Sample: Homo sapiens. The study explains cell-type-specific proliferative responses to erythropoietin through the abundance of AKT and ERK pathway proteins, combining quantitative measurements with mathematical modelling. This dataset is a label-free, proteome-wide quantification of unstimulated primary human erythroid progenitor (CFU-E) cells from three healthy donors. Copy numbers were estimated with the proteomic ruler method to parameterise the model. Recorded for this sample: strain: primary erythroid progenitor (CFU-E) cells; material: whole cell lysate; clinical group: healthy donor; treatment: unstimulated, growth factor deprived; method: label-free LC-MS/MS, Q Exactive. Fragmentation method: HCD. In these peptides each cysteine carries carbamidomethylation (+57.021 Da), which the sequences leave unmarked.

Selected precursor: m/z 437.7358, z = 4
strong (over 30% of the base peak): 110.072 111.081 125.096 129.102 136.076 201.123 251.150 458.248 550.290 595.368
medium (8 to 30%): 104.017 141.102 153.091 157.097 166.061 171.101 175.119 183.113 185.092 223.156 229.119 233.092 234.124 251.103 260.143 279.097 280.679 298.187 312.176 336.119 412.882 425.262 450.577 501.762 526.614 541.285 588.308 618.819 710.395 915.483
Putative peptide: [+42.0106]-KDLLHPSPEEEKRK (very likely)
Modifications: acetylation on the N-terminus
Formula: C76H126N22O25
Calculated monoisotopic mass: 1746.9264 Da
Share of listed intensity explained: 35%
Bonds covered: 7 of 13
Protein: Small ribosomal subunit protein eS27 (RPS27, P42677)
Order not shown by the fragments: D2-L3, P8-E10, E11-K14
Explained peaks:
550.29,y9^2+
110.07,H immonium
458.25,y7^2+
129.10,y1-H2O
412.88,y10^3+
526.61,y13^3+
541.29,y9-H2O^2+
450.58,y11^3+
618.82,y10^2+
501.76,y8^2+
915.48,y7
280.68,y4^2+